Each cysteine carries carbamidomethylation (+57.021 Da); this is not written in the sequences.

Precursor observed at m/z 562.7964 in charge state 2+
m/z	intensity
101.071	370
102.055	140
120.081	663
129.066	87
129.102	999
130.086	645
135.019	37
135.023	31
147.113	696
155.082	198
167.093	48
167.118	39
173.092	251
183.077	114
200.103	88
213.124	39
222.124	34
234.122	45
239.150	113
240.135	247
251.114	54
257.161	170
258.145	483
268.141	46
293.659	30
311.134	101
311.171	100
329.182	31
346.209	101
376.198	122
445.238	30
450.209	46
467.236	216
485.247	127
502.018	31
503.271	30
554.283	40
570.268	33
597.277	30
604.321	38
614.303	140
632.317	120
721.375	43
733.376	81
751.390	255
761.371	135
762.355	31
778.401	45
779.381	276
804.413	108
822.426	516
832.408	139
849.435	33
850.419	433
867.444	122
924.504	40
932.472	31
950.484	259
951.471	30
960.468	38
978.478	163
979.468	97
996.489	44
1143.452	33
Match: EAQRFFAQK (prob. 0.99)
Elemental formula: C51H77N15O14
Precursor error: +0.7 ppm
Explained intensity: 79%
Cleavages seen: 6 of 8
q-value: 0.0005
Protein match: Density-regulated protein (Denr, Q9CQJ6)
Residues: 143-151
Taxon: Mus musculus
Neutral mass: 1123.578 Da
Residues whose order the peaks leave open: E1-A2, Q3-R4
Fragment ions: 129.102 is y1-18 | 147.113 is y1 | 120.081 is immonium F | 130.086 is y1-17 | 822.426 is a7 | 258.145 is y2-17 | 850.419 is b7 | 101.071 is immonium Q | 779.381 is b6 | 950.484 is a8 | 751.390 is a6 | 173.092 is a2 | 467.236 is b4-18 | 257.161 is y2-18 | 978.478 is b8 | 614.303 is b5-18 | 102.055 is a1 | 832.408 is b7-18 | 761.371 is b6-18 | 485.247 is b4 | 632.317 is b5 | 183.077 is b2-18 | 311.134 is b3-18 | 346.209 is y3 | 200.103 is internal-AQ | 234.122 is b4-18(2+) | 924.504 is y7 | 554.283 is parent-17(2+) | 960.468 is b8-18 | 604.321 is a5 | 329.182 is y3-17 | 762.355 is b6-17 | 503.271 is internal-AQRF

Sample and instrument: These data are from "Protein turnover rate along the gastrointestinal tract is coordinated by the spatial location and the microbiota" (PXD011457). Taxonomy: Mus musculus. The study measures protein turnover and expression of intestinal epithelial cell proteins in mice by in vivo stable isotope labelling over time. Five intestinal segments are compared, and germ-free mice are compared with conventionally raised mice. Experimental condition: fraction: SAX fraction pH 11. For digestion, trypsin was used. Acquired with HCD fragmentation.